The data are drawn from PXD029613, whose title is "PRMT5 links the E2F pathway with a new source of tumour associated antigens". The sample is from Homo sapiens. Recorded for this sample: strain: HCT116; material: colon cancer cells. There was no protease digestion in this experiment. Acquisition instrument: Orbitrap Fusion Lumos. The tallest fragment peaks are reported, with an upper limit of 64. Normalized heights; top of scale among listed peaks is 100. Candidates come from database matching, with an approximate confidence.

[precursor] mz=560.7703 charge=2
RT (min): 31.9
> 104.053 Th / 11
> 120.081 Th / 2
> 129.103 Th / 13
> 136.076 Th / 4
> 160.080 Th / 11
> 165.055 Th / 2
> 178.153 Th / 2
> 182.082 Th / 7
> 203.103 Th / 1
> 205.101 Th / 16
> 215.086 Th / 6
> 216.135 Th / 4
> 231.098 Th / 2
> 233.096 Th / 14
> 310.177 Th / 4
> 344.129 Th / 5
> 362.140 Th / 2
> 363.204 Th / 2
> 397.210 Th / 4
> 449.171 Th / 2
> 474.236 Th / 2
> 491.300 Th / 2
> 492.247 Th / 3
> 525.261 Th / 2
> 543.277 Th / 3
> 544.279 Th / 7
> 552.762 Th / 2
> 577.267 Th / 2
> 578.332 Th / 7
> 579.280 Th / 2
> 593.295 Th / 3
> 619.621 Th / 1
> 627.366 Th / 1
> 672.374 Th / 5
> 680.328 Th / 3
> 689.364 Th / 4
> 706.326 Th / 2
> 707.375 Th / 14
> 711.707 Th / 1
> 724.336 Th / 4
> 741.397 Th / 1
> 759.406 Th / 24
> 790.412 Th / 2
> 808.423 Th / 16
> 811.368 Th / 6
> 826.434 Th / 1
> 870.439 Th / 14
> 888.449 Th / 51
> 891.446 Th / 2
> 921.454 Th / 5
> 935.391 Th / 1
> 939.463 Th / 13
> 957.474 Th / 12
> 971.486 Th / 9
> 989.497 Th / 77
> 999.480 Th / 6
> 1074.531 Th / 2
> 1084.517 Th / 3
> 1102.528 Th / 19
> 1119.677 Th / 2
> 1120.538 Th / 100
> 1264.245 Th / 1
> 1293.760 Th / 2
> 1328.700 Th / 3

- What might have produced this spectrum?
  MTESKFSKY (prob. 99%)

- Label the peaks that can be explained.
  imm(M) = 104.05, imm(F) = 120.08, imm(Y) = 136.08, y1 = 182.08, TE-CO internal = 203.10, a2 = 205.10, b2-H2O = 215.09, SK internal = 216.14, TE internal = 231.10, b2 = 233.10, y2 = 310.18, b3-H2O = 344.13, b3 = 362.14, SKF internal = 363.20, y3 = 397.21, b4 = 449.17, KFSK internal = 491.30, ESKF internal = 492.25, y4 = 544.28, b5 = 577.27, y5 = 672.37, b6-H2O = 706.33, b6 = 724.34, y6-H2O = 741.40, y6 = 759.41, b7 = 811.37, y7-H2O = 870.44, y7 = 888.45, b8-H2O = 921.45, b8 = 939.46, y8-H2O = 971.49, y8 = 989.50, p = 1120.54

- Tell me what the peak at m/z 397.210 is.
  mz=397.210; ion=y3; description=the last 3 residues (SKY), charge 1+

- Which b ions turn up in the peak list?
  b2, b3, b4, b5, b6, b7 and b8.

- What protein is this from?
  U2 snRNP-associated SURP motif-containing protein (U2SURP, O15042), residues 825 to 833.

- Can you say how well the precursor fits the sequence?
  The computed m/z is 560.7708; the error is therefore -0.9 ppm.